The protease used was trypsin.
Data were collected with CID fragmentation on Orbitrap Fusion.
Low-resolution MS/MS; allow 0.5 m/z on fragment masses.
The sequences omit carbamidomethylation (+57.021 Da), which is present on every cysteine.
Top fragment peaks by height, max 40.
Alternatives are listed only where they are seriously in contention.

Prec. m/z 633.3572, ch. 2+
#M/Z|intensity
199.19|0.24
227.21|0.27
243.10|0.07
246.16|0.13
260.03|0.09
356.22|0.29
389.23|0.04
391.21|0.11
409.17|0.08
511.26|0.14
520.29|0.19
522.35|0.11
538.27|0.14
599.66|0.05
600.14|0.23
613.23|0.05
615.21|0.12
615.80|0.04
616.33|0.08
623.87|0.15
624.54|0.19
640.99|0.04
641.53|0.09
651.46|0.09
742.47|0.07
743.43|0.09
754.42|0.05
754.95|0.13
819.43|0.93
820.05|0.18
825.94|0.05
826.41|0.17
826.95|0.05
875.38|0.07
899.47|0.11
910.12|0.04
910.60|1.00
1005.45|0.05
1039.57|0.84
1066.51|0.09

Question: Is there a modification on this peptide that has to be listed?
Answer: Nope.

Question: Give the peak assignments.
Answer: a(2)+ (199.19), b(2)+ (227.21), y(2)+ (246.16), b(3)+ (356.22), y(3)-H2O+ (391.21), y(3)+ (409.17), y(8)-H2O++ (511.26), y(8)++ (520.29), y(4)+ (522.35), prec-H2O++ (624.54), y(7)+ (910.60), y(8)+ (1039.57)

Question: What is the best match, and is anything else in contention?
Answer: LIEPYQIYVK (firm, 99%)

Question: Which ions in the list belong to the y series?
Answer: y2, y3, y4, y7 and y8.

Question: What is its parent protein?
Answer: Phospholipid scramblase (AB1Y20_002698, A0AB34J9T3), residues 52 to 61.

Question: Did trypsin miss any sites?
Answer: No.

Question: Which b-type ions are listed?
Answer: b2 and b3.